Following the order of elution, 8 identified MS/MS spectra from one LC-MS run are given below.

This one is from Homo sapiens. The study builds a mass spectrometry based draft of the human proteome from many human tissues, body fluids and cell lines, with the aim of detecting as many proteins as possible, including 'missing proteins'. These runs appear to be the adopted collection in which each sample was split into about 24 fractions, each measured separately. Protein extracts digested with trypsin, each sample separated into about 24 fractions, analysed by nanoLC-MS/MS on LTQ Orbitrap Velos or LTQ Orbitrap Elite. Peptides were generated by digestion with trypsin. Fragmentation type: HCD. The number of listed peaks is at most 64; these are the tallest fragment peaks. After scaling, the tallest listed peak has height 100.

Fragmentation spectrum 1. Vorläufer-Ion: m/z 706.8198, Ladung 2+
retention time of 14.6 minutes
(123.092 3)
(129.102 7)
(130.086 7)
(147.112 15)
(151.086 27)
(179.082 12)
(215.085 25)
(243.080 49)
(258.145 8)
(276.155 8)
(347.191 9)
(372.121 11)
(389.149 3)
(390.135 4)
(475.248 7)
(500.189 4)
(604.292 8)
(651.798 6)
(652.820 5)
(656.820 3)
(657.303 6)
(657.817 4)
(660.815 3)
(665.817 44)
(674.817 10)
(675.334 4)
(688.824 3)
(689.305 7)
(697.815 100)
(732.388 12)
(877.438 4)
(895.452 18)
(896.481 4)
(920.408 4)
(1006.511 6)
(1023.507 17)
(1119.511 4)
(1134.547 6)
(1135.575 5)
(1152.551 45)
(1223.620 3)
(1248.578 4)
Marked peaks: 147.11 y1+, 276.16 y2+, 347.19 y3+, 475.25 y4+, 604.29 y5+, 732.39 y6+, 895.45 y7+, 1023.51 y8+, 1152.55 y9+, 390.14 b3+, 129.10 y1-H2O+, 130.09 y1-NH3+, 258.15 y2-H2O+, 877.44 y7-H2O+, 1134.55 y9-H2O+, 243.08 b2-H2O+, 372.12 b3-H2O+, 674.82 prec-CH4SO++, 697.82 prec-H2O++
Potential peptides:
* [Acetyl]-M[Oxidation]AEQYKEQAEK	0.99

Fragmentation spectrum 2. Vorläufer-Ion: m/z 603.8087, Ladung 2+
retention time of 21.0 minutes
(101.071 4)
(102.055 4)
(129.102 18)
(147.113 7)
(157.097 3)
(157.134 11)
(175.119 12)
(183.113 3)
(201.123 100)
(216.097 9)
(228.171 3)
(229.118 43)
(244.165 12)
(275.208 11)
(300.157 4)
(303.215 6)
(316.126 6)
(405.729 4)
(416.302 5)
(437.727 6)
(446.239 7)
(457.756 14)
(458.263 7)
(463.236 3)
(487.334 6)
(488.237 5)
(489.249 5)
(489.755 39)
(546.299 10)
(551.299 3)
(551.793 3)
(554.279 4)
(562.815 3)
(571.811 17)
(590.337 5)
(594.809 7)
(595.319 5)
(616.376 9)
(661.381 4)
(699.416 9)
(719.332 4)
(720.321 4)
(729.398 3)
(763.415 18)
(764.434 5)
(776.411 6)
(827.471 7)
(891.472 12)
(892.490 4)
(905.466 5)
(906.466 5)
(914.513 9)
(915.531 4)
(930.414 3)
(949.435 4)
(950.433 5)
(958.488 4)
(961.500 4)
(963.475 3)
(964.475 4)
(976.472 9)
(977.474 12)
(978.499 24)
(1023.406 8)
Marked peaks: 175.12 y1+, 303.22 y2+, 416.30 y3+, 487.33 y4+, 616.38 y5+, 763.42 y6+, 891.47 y7+, 446.24 y7++, 978.50 y8+, 489.76 y8++, 546.30 y9++, 229.12 b2+, 699.42 y6-CH4SO+, 827.47 y7-CH4SO+, 437.73 y7-NH3++, 457.76 y8-CH4SO++, 201.12 a2+, 571.81 prec-CH4SO++, 594.81 prec-H2O++, 216.10 SQ internal, 101.07 Imm-Q, 102.06 Imm-E
Potential peptides:
* DLSQM[Oxidation]EALKR	0.99

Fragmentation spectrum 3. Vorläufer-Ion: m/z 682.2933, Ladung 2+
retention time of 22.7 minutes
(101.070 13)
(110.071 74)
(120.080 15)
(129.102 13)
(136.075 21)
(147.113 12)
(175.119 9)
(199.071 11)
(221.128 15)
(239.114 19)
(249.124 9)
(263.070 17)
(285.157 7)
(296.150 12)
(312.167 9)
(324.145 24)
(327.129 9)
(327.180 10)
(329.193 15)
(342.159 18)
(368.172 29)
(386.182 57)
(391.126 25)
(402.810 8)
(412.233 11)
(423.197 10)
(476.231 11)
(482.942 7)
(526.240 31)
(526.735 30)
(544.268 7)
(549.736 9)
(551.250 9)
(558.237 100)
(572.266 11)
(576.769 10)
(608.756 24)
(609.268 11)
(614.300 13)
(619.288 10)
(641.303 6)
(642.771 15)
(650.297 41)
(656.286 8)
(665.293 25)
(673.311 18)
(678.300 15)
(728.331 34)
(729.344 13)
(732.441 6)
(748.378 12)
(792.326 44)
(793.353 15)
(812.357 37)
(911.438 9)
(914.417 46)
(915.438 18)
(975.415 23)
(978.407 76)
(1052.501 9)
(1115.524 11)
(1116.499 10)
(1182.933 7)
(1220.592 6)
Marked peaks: 175.12 y1+, 329.19 y3+, 476.23 y4+, 792.33 y7+, 978.41 y8+, 558.24 y9++, 608.76 y10++, 249.12 b2+, 386.18 b3+, 572.27 b4+, 312.17 y3-NH3+, 412.23 y4-CH4SO+, 728.33 y7-CH4SO+, 914.42 y8-CH4SO+, 526.24 y9-CH4SO++, 368.17 b3-H2O+, 221.13 a2+, 544.27 a4+, 650.30 prec-CH4SO++, 239.11 TH internal, 263.07 DM[Oxidation] internal, 296.15 HW-CO internal, 324.15 HW internal, 110.07 Imm-H, 120.08 Imm-F
Potential peptides:
* FTHWNSDM[Oxidation]PGR	0.99

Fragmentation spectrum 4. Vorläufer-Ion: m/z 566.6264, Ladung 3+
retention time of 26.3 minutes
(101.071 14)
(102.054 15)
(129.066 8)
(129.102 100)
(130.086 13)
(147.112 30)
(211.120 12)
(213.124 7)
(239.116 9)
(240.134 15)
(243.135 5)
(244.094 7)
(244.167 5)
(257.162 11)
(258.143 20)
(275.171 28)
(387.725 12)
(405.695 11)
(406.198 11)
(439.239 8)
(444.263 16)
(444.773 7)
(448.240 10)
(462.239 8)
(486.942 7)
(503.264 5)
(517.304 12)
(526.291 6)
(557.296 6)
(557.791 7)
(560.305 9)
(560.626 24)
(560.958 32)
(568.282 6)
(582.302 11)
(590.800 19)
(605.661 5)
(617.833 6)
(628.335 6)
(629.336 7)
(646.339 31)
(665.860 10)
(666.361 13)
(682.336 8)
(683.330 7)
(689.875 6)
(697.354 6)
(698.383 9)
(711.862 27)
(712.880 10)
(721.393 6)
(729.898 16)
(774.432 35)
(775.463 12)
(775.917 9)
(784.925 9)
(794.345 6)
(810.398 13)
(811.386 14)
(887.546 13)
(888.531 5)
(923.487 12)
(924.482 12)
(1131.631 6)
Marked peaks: 147.11 y1+, 275.17 y2+, 517.30 y4+, 646.34 y5+, 774.43 y6+, 387.73 y6++, 444.26 y7++, 729.90 y12++, 439.24 b4+, 568.28 b5+, 129.10 y1-H2O+, 130.09 y1-NH3+, 257.16 y2-H2O+, 258.14 y2-NH3+, 628.34 y5-H2O+, 557.30 y9-NH3++, 721.39 y12-NH3++, 784.93 y13-H2O++, 794.35 b7-NH3+, 560.63 prec-H2O+++, 560.96 prec-NH3+++, 101.07 Imm-Q, 102.05 Imm-E
Potential peptides:
* [Gln->pyro-Glu]-QQKAENELKELEQK	0.99

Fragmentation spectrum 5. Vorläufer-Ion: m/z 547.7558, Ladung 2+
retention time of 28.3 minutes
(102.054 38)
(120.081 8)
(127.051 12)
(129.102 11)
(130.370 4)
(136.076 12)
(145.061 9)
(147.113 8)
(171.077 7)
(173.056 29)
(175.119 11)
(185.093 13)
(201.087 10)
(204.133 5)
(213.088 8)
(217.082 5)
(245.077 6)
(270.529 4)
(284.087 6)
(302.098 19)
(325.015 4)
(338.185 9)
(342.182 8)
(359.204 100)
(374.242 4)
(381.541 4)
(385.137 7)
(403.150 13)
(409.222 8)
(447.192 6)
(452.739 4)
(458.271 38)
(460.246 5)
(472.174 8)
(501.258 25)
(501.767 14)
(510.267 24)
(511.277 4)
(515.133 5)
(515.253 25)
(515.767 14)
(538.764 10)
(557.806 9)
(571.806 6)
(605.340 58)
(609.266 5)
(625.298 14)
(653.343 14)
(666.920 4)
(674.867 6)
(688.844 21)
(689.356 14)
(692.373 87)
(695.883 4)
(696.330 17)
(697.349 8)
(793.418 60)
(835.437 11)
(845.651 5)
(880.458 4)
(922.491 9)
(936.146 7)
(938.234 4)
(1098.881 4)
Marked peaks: 175.12 y1+, 359.20 y3+, 458.27 y4+, 605.34 y5+, 692.37 y6+, 793.42 y7+, 173.06 b2+, 302.10 b3+, 403.15 b4+, 284.09 b3-H2O+, 385.14 b4-H2O+, 145.06 a2+, 185.09 PS internal, 217.08 N[Deamidated]E-CO internal, 245.08 N[Deamidated]E internal, 102.05 Imm-E, 120.08 Imm-F
Potential peptides:
* GN[Deamidated]ETSFVPSR	0.99

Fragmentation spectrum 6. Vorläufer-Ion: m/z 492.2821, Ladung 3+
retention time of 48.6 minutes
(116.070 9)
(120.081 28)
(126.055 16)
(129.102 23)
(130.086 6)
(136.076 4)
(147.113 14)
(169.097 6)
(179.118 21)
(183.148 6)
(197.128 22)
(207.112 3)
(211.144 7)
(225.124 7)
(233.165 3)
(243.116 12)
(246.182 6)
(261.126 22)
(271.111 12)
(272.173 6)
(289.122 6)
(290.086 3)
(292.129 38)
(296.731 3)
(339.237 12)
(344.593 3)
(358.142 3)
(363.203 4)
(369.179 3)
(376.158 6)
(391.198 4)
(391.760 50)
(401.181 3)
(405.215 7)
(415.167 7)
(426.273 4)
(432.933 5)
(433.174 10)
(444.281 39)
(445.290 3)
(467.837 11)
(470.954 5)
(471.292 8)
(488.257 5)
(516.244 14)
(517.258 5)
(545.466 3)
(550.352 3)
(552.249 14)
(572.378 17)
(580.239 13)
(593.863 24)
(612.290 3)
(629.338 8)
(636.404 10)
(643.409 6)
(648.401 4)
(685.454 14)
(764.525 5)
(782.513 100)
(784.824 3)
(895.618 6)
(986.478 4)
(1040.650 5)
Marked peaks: 147.11 y1+, 246.18 y2+, 444.28 y4+, 572.38 y5+, 685.45 y6+, 782.51 y7+, 391.76 y7++, 550.35 y10++, 593.86 y11++, 289.12 b2+, 376.16 b3+, 433.17 b4+, 580.24 b5+, 129.10 y1-H2O+, 130.09 y1-NH3+, 426.27 y4-H2O+, 225.12 b2-CH4SO+, 271.11 b2-H2O+, 358.14 b3-H2O+, 369.18 b4-CH4SO+, 415.17 b4-H2O+, 516.24 b5-CH4SO+, 261.13 a2+, 552.25 a5+, 183.15 IP-CO internal, 211.14 IP internal, 292.13 SGF internal, 339.24 PLK internal, 391.20 VSGF internal, 405.22 SGFI internal, 636.40 PLKPTV internal, 120.08 Imm-F
Potential peptides:
* [Acetyl]-M[Oxidation]VSGFIPLKPTVK	0.99

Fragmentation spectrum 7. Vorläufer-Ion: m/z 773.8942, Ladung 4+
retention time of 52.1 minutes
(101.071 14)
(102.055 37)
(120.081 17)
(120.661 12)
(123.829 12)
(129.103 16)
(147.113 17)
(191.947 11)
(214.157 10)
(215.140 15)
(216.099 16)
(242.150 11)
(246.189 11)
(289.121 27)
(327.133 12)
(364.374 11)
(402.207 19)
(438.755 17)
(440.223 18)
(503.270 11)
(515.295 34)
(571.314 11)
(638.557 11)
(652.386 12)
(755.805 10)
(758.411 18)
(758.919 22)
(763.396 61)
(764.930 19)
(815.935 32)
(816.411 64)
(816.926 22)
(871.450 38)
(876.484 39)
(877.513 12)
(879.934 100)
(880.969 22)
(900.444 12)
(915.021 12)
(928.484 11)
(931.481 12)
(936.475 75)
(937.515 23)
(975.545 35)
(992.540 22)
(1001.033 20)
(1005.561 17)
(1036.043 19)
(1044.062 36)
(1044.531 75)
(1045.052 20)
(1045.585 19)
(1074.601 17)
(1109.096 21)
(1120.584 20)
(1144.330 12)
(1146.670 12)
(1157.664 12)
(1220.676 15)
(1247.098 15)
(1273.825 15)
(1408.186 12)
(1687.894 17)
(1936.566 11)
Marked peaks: 147.11 y1+, 402.21 y6++, 1044.53 y8+, 879.93 y14++, 936.48 y15++, 215.14 b2+, 763.40 b7+, 876.48 b8+, 503.27 b9++, 129.10 y1-H2O+, 101.07 Imm-Q, 102.06 Imm-E, 120.08 Imm-F
Potential peptides:
* LTKDFSALESQLQDTQELLQEENRQK isolated at M+1	0.90

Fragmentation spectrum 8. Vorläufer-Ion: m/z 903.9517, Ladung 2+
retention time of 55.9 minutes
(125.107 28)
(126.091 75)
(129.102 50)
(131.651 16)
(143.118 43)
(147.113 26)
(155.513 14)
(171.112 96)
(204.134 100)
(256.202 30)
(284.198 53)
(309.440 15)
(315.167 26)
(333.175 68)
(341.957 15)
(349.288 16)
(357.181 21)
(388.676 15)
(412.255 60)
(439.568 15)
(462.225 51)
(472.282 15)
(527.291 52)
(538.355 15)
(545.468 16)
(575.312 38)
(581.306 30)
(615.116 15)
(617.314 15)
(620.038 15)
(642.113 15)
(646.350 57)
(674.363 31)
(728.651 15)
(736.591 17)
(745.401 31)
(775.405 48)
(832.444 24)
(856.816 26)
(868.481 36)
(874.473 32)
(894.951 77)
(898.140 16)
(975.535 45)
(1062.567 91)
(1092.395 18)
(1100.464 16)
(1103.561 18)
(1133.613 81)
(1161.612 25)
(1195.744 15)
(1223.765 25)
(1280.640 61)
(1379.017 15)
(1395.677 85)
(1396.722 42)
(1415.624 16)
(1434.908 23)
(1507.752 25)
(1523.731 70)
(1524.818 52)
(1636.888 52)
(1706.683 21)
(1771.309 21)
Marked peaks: 147.11 y1+, 204.13 y2+, 333.18 y3+, 462.23 y4+, 575.31 y5+, 646.35 y6+, 874.47 y8+, 1280.64 y12+, 1395.68 y13+, 1523.73 y14+, 171.11 b1+, 284.20 b2+, 412.26 b3+, 527.29 b4+, 674.36 b5+, 745.40 b6+, 581.31 b10++, 129.10 y1-H2O+, 315.17 y3-H2O+, 143.12 a1+, 256.20 a2+, 894.95 prec-H2O++, 357.18 LQD internal
Potential peptides:
* [Acetyl]-KLQDFASTVEALEEGK	0.90